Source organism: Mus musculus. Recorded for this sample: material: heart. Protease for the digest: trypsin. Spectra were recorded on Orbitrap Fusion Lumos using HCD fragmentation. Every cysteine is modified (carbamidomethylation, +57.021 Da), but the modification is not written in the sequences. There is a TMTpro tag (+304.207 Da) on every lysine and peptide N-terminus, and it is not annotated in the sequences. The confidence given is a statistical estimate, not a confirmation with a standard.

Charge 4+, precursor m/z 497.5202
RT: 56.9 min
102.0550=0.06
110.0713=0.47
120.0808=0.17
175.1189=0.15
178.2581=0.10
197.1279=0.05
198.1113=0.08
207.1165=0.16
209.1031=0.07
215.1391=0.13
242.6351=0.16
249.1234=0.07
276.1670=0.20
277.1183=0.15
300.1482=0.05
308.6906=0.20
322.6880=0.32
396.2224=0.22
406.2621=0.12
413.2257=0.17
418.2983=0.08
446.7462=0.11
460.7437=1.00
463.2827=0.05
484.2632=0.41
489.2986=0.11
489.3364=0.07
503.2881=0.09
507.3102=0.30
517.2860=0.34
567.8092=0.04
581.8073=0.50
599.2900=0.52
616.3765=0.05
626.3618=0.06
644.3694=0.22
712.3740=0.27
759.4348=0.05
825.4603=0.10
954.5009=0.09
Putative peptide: TTHFEIEILDAHTR [high]
Formula: C82[13C]7H140N22[15N]2O27
Mass error: +1.1 ppm
Backbone bonds with an ion: 13 of 13
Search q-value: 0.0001
Observed mass: 1986.052 Da
Residues the ladder does not order: none
Matched peaks: 460.7437 b5++; 599.2900 y5+; 581.8073 b7++; 110.0713 Imm-H; 484.2632 y4+; 517.2860 b6++; 322.6880 b3++; 507.3102 b2+; 712.3740 y6+; 644.3694 b3+; 396.2224 b4++; 276.1670 y2+; 413.2257 y3+; 120.0808 Imm-F; 207.1165 y3++; 242.6351 y4++; 277.1183 int. FE; 175.1189 y1+; 406.2621 b1+; 489.2986 b2-H2O+; 825.4603 y7+; 954.5009 y8+; 198.1113 y3-H2O++; 249.1234 int. FE-CO; 209.1031 int. AH; 626.3618 b3-H2O+; 102.0550 Imm-E; 616.3765 a3+; 300.1482 y5++